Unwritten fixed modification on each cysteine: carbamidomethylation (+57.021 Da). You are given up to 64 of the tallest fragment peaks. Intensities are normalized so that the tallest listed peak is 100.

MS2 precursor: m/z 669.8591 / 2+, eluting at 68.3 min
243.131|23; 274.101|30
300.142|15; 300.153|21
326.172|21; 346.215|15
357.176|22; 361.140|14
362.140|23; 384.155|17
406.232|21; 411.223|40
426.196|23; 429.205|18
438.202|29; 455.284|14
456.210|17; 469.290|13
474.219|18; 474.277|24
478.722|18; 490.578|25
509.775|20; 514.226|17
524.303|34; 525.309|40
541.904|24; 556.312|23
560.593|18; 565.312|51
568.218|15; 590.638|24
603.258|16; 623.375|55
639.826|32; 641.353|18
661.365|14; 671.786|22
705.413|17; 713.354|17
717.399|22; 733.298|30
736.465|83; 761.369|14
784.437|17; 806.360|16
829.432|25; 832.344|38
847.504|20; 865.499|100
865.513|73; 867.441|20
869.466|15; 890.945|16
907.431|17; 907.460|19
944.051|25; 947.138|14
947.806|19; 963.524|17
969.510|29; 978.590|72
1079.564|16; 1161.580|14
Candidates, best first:
1. SSGELELVLYTK (confident)
Mods: none
Elemental formula: C60H99N13O21
Precursor mass error: -3.1 ppm
Matched intensity: 32%
Bonds covered: 6 of 11
From protein: Quinol:cytochrome c oxidoreductase iron-sulfur protein (SAMN05444388_101280, A0A1M5G6W1)
Residues: 550-561
Protein's organism: Flavobacterium johnsoniae
Precursor neutral mass: 1337.704 Da
Residues whose order the peaks leave open: S1-E4, Y10-K12
Fragment matches:
243.131|23 ?; 274.101|30 internal SGE
300.142|15 ?; 300.153|21 internal GEL
326.172|21 ?; 346.215|15 ?
357.176|22 ?; 361.140|14 b(4)
362.140|23 ?; 384.155|17 ?
406.232|21 ?; 411.223|40 y(3)
426.196|23 ?; 429.205|18 ?
438.202|29 ?; 455.284|14 internal LELV
456.210|17 b(5)-H2O; 469.290|13 ?
474.219|18 b(5); 474.277|24 ?
478.722|18 ?; 490.578|25 ?
509.775|20 ?; 514.226|17 ?
524.303|34 y(4); 525.309|40 ?
541.904|24 ?; 556.312|23 ?
560.593|18 ?; 565.312|51 ?
568.218|15 ?; 590.638|24 ?
603.258|16 b(6); 623.375|55 y(5)
639.826|32 ?; 641.353|18 ?
661.365|14 ?; 671.786|22 ?
705.413|17 ?; 713.354|17 ?
717.399|22 ?; 733.298|30 ?
736.465|83 y(6); 761.369|14 ?
784.437|17 ?; 806.360|16 ?
829.432|25 ?; 832.344|38 ?
847.504|20 y(7)-H2O; 865.499|100 y(7)
865.513|73 ?; 867.441|20 ?
869.466|15 ?; 890.945|16 ?
907.431|17 ?; 907.460|19 ?
944.051|25 ?; 947.138|14 ?
947.806|19 ?; 963.524|17 ?
969.510|29 ?; 978.590|72 y(8)
1079.564|16 ?; 1161.580|14 ?

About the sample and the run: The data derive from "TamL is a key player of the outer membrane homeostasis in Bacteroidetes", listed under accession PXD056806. The sample was obtained from Flavobacterium johnsoniae. Sample conditions: medium: CYE medium. Digested with trypsin. Spectra from timsTOF Pro.